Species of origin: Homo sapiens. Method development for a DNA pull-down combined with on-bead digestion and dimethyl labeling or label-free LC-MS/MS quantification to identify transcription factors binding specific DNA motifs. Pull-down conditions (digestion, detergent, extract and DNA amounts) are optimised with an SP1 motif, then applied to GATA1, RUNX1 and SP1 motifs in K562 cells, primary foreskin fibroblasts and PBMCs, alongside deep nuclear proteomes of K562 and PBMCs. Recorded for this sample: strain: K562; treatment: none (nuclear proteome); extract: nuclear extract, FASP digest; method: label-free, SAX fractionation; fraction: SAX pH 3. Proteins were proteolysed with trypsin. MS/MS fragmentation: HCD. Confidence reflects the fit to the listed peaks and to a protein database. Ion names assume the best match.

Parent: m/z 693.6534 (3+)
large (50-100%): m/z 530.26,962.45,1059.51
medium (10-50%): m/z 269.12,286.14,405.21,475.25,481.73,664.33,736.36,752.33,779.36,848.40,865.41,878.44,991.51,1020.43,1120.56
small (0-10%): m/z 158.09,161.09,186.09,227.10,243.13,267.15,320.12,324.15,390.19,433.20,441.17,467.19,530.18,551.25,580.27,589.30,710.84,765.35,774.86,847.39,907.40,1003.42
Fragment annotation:
| m/z | ion |
|---|---|
| 475.25 | y5 |
| 589.30 | y6 |
| 736.36 | y7 |
| 865.41 | y8 |
| 962.45 | y9 |
| 481.73 | y9(2+) |
| 1059.51 | y10 |
| 530.26 | y10(2+) |
| 286.14 | b3 |
| 433.20 | b4 |
| 580.27 | b5 |
| 752.33 | b7 |
| 1020.43 | b10 |
| 847.39 | y8-18 |
| 848.40 | y8-17 |
| 1003.42 | b10-17 |
| 405.21 | a4 |
| 227.10 | int(PE) |
| 269.12 | int(PGN) |
| 320.12 | int(GDF) |
| 324.15 | int(PPE) |
| 467.19 | int(GDFF) |
Sequence: LGDFFGDPGNPPEFNPSGSK
Conf.: high, 99%
Molecular formula: C94H131N23O31
Bond coverage: 10 of 19
Protein: General transcription factor IIH subunit 3 (GTF2H3, Q13889)
Neutral mass: 2077.938 Da
Order not fixed by the main ion series: L1-D3, G6-D7, P8-N10, P16-K20